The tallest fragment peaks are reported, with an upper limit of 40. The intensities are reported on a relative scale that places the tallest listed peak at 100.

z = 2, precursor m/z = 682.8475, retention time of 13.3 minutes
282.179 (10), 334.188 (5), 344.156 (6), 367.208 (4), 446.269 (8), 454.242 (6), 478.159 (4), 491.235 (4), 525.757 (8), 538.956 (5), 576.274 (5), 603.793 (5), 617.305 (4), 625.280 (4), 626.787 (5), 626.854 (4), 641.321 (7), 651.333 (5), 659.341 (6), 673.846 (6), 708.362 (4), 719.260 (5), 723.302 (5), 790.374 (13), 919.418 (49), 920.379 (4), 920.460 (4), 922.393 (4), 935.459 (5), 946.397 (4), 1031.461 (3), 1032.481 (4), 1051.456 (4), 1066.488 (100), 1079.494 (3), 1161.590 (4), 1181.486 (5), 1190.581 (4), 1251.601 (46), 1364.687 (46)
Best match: IK[Carbamidomethyl]FEMEQNLR
Confidence: medium, 75%
Other possibilities: [Carbamidomethyl]-IKFEMEQNLR [very low, 10%]
From protein: Keratin, type I cytoskeletal 9 (KRT9, P35527)
Taxon: Homo sapiens
Measured neutral mass: 1363.680 Da
Assignments for the leading candidate: 1066.488 -> y8 | 919.418 -> y7 | 1251.601 -> y9 | 1364.687 -> parent | 790.374 -> y6 | 282.179 -> b2-NH3 | 446.269 -> b3 | 641.321 -> y5-H2O | 673.846 -> parent-H2O(2+) | 659.341 -> y5 | 617.305 -> y9-H2O(2+) | 1190.581 -> b9

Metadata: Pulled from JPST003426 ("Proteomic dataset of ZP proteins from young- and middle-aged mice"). Origin (species): Mus musculus. The study compares zona pellucida proteins isolated from metaphase II oocytes of young and middle-aged female mice to examine how reproductive aging changes the zona pellucida proteome. Sample conditions: material: zona pellucida from MII oocytes. The digest was prepared with trypsin.